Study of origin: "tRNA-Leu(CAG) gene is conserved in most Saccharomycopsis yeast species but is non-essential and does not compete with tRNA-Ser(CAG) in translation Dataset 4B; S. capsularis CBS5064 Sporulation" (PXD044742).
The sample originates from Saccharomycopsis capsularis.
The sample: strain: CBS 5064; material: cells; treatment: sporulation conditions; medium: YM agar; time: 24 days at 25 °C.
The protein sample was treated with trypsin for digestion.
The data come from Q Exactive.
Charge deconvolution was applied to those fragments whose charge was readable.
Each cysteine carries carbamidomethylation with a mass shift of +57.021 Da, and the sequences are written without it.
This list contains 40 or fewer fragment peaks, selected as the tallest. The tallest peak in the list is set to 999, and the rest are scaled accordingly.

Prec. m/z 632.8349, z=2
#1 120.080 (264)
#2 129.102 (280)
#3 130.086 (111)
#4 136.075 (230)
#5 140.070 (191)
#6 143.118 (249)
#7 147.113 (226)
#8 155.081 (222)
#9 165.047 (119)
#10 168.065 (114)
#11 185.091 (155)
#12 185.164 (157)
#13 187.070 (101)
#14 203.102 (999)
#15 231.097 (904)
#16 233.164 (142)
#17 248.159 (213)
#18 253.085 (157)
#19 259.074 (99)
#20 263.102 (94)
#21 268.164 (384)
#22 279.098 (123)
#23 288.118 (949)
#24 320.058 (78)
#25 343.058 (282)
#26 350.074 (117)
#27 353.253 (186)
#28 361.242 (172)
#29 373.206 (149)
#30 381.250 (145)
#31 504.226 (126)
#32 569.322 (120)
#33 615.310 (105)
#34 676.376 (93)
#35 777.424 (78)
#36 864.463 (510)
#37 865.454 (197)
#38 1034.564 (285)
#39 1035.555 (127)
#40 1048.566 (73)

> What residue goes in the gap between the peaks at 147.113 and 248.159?
Delta = 101.046; match: threonine (T) (residue mass 101.048).

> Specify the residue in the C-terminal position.
K, lysine.

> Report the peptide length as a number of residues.
12 residues long.

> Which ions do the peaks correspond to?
{"y1 +K": 147.113, "y2 +T": 248.159, "y3 +I": 361.242, "y6 +SDI": 676.376, "y7 +T": 777.424, "y8 +S": 864.463, "y10 +GI": 1034.564, "b2 +TE": 231.097, "b3 +G": 288.118, "y1-H2O": 129.102, "y1-NH3": 130.086, "a2": 203.102, "internal EG": 187.070}

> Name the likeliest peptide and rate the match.
TEGISTSDIITK
Conf.: confident
Close rivals: none

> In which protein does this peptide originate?
choline-phosphate cytidylyltransferase (DASC09_034470, A0AAV5QNE6, Saccharomycopsis crataegensis), residues 238 to 249.